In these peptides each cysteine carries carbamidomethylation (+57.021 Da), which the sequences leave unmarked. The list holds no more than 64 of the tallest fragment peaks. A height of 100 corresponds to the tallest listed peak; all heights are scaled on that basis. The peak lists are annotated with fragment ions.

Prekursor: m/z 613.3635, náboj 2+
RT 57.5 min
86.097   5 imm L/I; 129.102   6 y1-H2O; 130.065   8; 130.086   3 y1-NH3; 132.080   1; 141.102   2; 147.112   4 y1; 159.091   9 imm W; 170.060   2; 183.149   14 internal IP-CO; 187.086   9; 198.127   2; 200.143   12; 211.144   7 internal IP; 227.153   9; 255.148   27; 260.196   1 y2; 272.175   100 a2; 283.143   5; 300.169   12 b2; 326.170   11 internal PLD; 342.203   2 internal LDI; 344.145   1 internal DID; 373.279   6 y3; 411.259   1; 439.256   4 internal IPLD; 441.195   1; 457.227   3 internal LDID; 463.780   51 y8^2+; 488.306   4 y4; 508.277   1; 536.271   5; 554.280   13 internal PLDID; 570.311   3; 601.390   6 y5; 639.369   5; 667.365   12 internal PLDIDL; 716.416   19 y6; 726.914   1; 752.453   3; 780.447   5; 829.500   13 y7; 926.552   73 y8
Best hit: WIPLDIDLLK [0.99]
Mods: none
Molecular formula: C60H96N12O15
Precursor mass error: +0.5 ppm
Bonds covered: 8 of 9
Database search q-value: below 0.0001
Source protein: Uncharacterized protein (NEZAVI_LOCUS4152, A0A9P0EEJ1)
Protein positions: 316-325
Measured neutral mass: 1224.712 Da
Order taken from the database: W1-I2

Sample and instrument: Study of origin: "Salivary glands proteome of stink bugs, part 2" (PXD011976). This sample is of Nezara viridula origin. The sample: material: salivary glands; sex and stage: mature female; extract: soluble protein extract, trypsin digest. Digestion was done with trypsin. The mass spectrometer was Q Exactive Plus.